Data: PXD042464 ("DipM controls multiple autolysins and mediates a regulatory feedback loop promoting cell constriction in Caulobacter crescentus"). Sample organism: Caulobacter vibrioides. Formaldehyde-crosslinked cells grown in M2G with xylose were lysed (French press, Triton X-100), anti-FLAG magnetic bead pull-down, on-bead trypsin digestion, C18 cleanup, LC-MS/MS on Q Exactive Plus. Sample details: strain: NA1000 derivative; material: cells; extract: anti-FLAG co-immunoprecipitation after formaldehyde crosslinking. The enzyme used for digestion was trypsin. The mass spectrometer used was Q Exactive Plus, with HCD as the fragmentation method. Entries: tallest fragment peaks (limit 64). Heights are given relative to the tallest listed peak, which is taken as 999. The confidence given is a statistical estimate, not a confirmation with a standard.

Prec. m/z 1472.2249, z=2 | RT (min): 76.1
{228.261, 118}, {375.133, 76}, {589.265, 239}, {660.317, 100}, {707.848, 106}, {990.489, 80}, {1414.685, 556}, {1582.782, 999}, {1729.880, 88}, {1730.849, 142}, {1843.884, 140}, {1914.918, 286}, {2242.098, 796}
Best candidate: GMDTLALPMVANFPAPPTEE[Carbamidomethyl]ASTAIWR (prob. 0.30); else anything else (prob. 0.70)
Neutral mass: 2942.435 Da
Interpreted peaks: 589.265 is b6 | 660.317 is internal PMVANF | 990.489 is y8 | 1414.685 is y12 | 1582.782 is y14 | 1729.880 is y15 | 1843.884 is y16 | 1914.918 is y17 | 2242.098 is y20